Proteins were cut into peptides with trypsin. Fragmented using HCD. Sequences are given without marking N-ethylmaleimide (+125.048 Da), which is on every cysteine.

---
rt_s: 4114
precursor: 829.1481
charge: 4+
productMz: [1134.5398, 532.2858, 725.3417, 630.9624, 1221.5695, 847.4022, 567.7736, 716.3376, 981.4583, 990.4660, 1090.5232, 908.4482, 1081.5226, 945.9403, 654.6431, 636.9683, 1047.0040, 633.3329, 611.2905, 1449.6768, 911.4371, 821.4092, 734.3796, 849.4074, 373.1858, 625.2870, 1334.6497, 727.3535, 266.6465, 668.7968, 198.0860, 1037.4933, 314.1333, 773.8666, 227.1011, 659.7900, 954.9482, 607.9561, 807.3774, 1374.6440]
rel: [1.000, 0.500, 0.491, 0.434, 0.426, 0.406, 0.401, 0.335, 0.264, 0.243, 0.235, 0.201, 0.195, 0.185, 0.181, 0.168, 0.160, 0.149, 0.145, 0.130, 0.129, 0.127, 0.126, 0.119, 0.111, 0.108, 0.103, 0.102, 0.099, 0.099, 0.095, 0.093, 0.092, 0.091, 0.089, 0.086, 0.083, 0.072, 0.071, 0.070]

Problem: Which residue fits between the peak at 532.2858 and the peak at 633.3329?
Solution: The spacing of 101.0471 matches threonine (T), whose residue mass is 101.0477.

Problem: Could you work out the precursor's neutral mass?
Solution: 3312.563 Da, from (m/z − 1.00728) × 4.

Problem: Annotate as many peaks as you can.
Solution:
ion	m/z
y4	532.2858
y4^2+	266.6465
y5 +T	633.3329
y6 +T	734.3796
y7 +S	821.4092
y8 +S	908.4482
y9 +E	1037.4933
y10 +P	1134.5398
y10^2+	567.7736
y11 +S	1221.5695
y11^2+	611.2905
y12 +L	1334.6497
b12^2+	625.2870
b13^2+ +S	668.7968
b14 +L	1449.6768
b14^2+	725.3417
b15^2+ +P	773.8666
b16^2+ +F	847.4022
b17^2+ +Q	911.4371
b17^3+	607.9561
b18^2+ +S	954.9482
b18^3+	636.9683
b19^2+ +A	990.4660
b20^2+ +L	1047.0040
b21^2+ +S	1090.5232
b21^3+	727.3535
b13-H2O^2+	659.7900
b14-H2O^2+	716.3376
b18-H2O^2+	945.9403
b19-H2O^2+	981.4583
b21-H2O^2+	1081.5226
internal PE	227.1011
internal SPE	314.1333
internal PFQ	373.1858

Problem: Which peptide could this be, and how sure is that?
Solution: EGLSSGHM[Oxidation]PHSISLPFQSALSPESSTTPPYR
Probability: 99%

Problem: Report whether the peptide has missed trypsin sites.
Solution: There are none.

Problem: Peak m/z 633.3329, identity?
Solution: The signal at m/z 633.3329 corresponds to y5, namely the last 5 residues (TPPYR), charge 1+.